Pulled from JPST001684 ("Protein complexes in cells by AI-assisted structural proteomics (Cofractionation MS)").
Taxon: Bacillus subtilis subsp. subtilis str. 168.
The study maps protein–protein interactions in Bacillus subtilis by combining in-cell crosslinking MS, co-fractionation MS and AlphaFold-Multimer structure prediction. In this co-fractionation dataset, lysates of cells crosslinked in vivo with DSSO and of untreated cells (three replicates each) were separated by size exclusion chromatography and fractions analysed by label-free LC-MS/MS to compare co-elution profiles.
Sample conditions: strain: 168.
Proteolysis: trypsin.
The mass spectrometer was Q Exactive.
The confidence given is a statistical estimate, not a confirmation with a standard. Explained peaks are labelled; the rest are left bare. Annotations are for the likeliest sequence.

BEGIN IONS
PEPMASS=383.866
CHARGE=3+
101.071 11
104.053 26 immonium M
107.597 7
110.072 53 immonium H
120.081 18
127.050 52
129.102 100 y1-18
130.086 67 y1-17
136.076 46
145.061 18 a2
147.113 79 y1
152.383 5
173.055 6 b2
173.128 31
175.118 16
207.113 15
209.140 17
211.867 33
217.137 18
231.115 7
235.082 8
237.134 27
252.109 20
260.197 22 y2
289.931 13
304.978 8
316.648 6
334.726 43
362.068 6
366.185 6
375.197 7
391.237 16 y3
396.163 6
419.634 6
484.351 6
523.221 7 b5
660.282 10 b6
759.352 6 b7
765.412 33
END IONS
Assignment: GDNHVHVMIK
Est. probability: 99%
Other possibilities: none
Mods: none
Formula: C49H80N16O14S
Monoisotopic mass: 1148.5761 Da
Intensity explained: 47%
Backbone bonds with an ion: 6 of 9
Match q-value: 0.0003
Observed mass: 1148.576 Da
Residues whose order the peaks leave open: G1-D2, N3-V5